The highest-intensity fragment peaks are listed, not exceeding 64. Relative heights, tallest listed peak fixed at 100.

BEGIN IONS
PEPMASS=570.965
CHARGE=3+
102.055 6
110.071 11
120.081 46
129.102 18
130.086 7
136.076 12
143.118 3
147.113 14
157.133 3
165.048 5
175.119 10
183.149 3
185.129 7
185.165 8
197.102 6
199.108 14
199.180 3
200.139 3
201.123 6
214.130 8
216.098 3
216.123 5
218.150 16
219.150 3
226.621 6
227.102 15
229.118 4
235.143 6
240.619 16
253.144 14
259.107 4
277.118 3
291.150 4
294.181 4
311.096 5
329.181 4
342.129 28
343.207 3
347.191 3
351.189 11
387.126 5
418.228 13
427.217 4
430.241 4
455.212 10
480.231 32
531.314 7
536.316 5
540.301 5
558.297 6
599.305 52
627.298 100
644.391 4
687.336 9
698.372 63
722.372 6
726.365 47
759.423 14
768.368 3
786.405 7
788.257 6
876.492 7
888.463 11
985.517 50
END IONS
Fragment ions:
m/z 102.055: E immonium
m/z 110.071: H immonium
m/z 120.081: F immonium
m/z 129.102: y1-H2O
m/z 130.086: y1-NH3
m/z 147.113: y1
m/z 157.133: internal LA-CO
m/z 185.129: internal LA
m/z 197.102: b2-NH3
m/z 199.108: internal PE-CO
m/z 200.139: y2-H2O
m/z 201.123: y2-NH3
m/z 214.130: b2
m/z 218.150: y2
m/z 227.102: internal PE
m/z 229.118: internal DL
m/z 240.619: b4++
m/z 259.107: internal EF-H2O
m/z 277.118: internal EF
m/z 329.181: y3-H2O
m/z 342.129: internal PED
m/z 347.191: y3
m/z 351.189: b3
m/z 418.228: y4
m/z 455.212: internal PEDL
m/z 480.231: b4
m/z 531.314: y5
m/z 599.305: a5
m/z 627.298: b5
m/z 644.391: y6
m/z 698.372: a6
m/z 726.365: b6
m/z 759.423: y7
m/z 888.463: y8
m/z 985.517: y9
Best candidate: GRHEFVPEDLLAEAK (almost certain)
Modifications: none | Calculated monoisotopic mass: 1709.8737 Da | Matched intensity: 80% | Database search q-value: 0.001 | From protein: Proteasome core particle subunit alpha 7 (DASC09_046260, A0AAV5QRD8) | Residues the ladder does not order: G1-R2

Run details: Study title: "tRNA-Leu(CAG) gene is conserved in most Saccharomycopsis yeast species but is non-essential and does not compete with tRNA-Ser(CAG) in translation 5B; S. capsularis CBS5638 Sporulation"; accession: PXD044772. Source organism: Saccharomycopsis capsularis. Experimental condition: strain: CBS5638; material: cells; treatment: sporulation; time: 24 days; medium: YM agar. The digest was prepared with trypsin. The instrument used was Q Exactive. Charge deconvolution was applied to those fragments whose charge was readable.